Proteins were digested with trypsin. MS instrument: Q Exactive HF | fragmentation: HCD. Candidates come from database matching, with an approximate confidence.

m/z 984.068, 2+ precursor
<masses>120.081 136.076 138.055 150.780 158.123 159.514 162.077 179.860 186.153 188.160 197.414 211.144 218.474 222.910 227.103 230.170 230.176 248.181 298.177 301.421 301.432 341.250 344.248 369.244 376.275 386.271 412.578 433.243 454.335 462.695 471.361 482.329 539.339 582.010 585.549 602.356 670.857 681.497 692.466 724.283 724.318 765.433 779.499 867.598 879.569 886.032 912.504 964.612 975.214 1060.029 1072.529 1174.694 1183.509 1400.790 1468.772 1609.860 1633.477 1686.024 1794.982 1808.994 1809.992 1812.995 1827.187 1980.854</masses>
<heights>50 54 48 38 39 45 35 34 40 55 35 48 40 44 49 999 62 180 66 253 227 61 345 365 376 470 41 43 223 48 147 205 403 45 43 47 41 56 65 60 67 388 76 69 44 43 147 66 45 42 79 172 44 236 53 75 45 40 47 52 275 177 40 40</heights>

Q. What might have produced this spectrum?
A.
1) (tmt)-RIPLSVC(cam)FPEYK(tmt) (confidence 99%)

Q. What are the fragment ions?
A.
120.081	Imm-F
136.076	Imm-Y
230.170	intact tag
298.177	PLS internal
376.275	y1+
386.271	b1+
471.361	a2+
482.329	b2-NH3+
539.339	y2+
692.466	b4-NH3+
765.433	y4+
779.499	b5-NH3+
912.504	y5+
1072.529	y6+
1468.772	y10+

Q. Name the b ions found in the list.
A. b1.